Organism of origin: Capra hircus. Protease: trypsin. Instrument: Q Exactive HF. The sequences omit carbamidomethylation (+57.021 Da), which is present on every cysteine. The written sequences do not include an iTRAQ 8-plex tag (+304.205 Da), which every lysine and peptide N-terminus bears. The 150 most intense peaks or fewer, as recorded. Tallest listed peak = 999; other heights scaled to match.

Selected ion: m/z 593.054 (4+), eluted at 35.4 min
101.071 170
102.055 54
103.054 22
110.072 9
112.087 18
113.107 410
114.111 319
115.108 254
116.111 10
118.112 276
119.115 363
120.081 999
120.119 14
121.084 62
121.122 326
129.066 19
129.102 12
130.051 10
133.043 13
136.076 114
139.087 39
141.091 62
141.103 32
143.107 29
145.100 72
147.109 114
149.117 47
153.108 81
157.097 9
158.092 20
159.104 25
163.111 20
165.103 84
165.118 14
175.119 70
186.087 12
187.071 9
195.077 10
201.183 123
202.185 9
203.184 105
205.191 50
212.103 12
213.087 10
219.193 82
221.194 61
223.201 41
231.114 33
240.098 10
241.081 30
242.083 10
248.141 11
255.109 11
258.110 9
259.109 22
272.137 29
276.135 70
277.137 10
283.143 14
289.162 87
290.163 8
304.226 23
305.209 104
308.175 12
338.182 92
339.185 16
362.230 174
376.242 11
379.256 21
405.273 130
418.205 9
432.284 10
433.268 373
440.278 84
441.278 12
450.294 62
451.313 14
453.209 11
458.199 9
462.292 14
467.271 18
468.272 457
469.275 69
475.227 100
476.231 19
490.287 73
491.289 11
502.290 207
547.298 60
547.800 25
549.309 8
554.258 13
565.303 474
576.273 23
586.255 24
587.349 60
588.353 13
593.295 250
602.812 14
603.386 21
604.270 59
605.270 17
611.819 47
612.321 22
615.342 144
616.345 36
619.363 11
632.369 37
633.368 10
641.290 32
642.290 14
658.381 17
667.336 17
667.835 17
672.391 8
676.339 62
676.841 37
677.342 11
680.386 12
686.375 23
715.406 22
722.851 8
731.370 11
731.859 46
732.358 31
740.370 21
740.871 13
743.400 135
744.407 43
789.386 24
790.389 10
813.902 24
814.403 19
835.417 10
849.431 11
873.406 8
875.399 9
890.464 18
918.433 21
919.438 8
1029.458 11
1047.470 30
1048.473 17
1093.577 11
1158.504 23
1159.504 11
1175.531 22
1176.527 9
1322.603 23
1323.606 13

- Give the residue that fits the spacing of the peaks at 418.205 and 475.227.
  The distance between the peaks is 57.022, which fits the residue mass of glycine (G), 57.021.

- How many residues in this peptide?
  The peptide has 14 residues.

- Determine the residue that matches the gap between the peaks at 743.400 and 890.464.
  The step is 147.064; phenylalanine (F) has residue mass 147.068 and matches it.

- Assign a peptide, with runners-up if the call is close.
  {"YFQFQEEGKEGENR": "99%"}

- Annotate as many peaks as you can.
  101.071 is imm(Q); 102.055 is imm(E); 112.087 is imm(R-NH3); 113.107 is tag reporter; 114.111 is tag reporter; 115.108 is tag reporter; 116.111 is tag reporter; 118.112 is tag reporter; 119.115 is tag reporter; 120.119 is tag reporter; 121.122 is tag reporter; 136.076 is imm(Y); 158.092 is y1-NH3; 175.119 is y1; 272.137 is y2-NH3; 289.162 is y2; 290.163 is y2 isotope; 305.209 is whole tag; 418.205 is y3; 440.278 is a1; 441.278 is a1 isotope; 458.199 is y4-NH3; 468.272 is b1; 469.275 is b1 isotope; 475.227 is y4; 476.231 is y4 isotope; 547.298 is y7^2+; 547.800 is y7^2+ isotope; 586.255 is y5-H2O; 587.349 is a2; 588.353 is a2 isotope; 602.812 is y8-H2O^2+; 604.270 is y5; 605.270 is y5 isotope; 611.819 is y8^2+; 612.321 is y8^2+ isotope; 615.342 is b2; 616.345 is b2 isotope; 667.336 is y9-H2O^2+; 667.835 is y9-H2O^2+ isotope; 676.339 is y9^2+; 676.841 is y9^2+ isotope; 677.342 is y9^2+ 2nd isotope; 715.406 is a3; 731.370 is y10-H2O^2+; 731.859 is y10-NH3^2+; 732.358 is y10-NH3^2+ isotope; 740.370 is y10^2+; 740.871 is y10^2+ isotope; 743.400 is b3; 744.407 is b3 isotope; 813.902 is y11^2+; 814.403 is y11^2+ isotope; 890.464 is b4; 1093.577 is y7

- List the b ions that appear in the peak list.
  b1, b2, b3 and b4.

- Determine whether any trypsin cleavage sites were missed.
  Missed cleavage count: 1; located after K9.

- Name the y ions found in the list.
  y1, y2, y3, y4, y5, y7, y8, y9, y10 and y11.